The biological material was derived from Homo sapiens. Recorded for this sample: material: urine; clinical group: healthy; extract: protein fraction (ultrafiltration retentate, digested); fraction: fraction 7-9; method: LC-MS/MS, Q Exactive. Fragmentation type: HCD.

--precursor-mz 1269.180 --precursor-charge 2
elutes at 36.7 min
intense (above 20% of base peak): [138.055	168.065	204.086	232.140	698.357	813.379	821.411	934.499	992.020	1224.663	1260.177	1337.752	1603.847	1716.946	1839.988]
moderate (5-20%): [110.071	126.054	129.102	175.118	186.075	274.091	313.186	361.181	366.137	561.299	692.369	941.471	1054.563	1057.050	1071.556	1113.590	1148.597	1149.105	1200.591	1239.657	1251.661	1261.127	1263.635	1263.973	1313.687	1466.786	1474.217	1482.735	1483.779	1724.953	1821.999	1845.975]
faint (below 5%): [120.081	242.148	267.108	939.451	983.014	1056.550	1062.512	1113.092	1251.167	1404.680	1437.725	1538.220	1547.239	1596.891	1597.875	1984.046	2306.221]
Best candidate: LQAIEHELHELGLLKDHSLEGR - 99%
Modifications: none; Molecular formula: C111H181N33O35; Monoisotopic mass: 2536.3398 Da; Cleavages seen: 18 of 21; Species: Homo sapiens; Measured neutral mass: 2536.345 Da
Assigned peaks: 110.071 = immonium H; 175.118 = y1; 232.140 = y2; 242.148 = b2; 267.108 = internal-EH; 313.186 = b3; 361.181 = y3; 561.299 = y5; 692.369 = b6; 698.357 = y6; 813.379 = y7; 821.411 = b7; 934.499 = b8; 941.471 = y8; 983.014 = y17-H2O 2+; 992.020 = y17 2+; 1054.563 = y9; 1056.550 = y18 2+; 1057.050 = y18 2+ isotope; 1071.556 = b9; 1113.092 = y19 2+; 1113.590 = y19 2+ isotope; 1148.597 = y20 2+; 1149.105 = y20 2+ isotope; 1200.591 = b10; 1224.663 = y11; 1260.177 = precursor-H2O 2+; 1313.687 = b11; 1337.752 = y12; 1466.786 = y13; 1483.779 = b13; 1596.891 = b14; 1603.847 = y14; 1716.946 = y15; 1724.953 = b15; 1821.999 = b16-H2O; 1839.988 = b16; 1845.975 = y16; 2306.221 = b20